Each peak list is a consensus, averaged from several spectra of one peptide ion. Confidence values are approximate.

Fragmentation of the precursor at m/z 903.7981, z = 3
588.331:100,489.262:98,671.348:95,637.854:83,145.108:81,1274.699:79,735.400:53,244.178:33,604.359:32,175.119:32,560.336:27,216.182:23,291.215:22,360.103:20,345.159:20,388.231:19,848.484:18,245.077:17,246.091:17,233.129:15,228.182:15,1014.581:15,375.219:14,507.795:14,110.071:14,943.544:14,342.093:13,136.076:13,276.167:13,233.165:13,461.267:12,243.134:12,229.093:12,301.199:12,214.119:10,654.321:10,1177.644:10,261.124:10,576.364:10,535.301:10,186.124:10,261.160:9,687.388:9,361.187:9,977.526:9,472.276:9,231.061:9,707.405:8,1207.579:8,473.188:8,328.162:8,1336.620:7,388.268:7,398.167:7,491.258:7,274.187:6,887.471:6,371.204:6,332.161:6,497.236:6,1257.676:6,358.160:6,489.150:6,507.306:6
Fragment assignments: y1 +R 175.12, y2 +V 274.19, y3 +N 388.23, y6 +PGE 671.35, y7 +K[iTRAQ4plex] 943.54, y7^2 472.28, y8 +A 1014.58, y8^2 507.80, y9 +Y 1177.64, y10 +P 1274.70, y10^2 637.85, y11^2 +V 687.39, b1 +[iTRAQ4plex]-V 244.18, b2 +M 375.22, b3 +N 489.26, b4 +V 588.33, b5 +F 735.40, b6 +L 848.48, b7 +E 977.53, b9 +DD 1207.58, b10 +E 1336.62, y3-17 371.20, y6-17 654.32, y10-17 1257.68, a1 216.18, a3 461.27, a4 560.34, a5 707.41, NV-28 internal 186.12, NV internal 214.12, DD internal 231.06, PY-28 internal 233.13, FL-28 internal 233.17, LE internal 243.13, ED internal 245.08, MN internal 246.09, PY internal 261.12, FL internal 261.16, PYA internal 332.16, EDD-18 internal 342.09, MNV internal 345.16, LED internal 358.16, EDD internal 360.10, NVF internal 361.19, PGEN internal 398.17, LEDD internal 473.19, EDDE internal 489.15, PGENV internal 497.24, YAK[iTRAQ4plex] internal 507.31, PYAK[iTRAQ4plex] internal 604.36, Imm-Y 136.08, cleaved tag 145.11
Call: [iTRAQ4plex]-VMNVFLEDDEVPYAK[iTRAQ4plex]PGENVR [99%]
Explained intensity: 90% | Backbone bonds with an ion: 17 of 20 | Stretches of unproven order: P16-E18

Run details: Taxon: Plasmodium falciparum. Precursor fragmentation: HCD.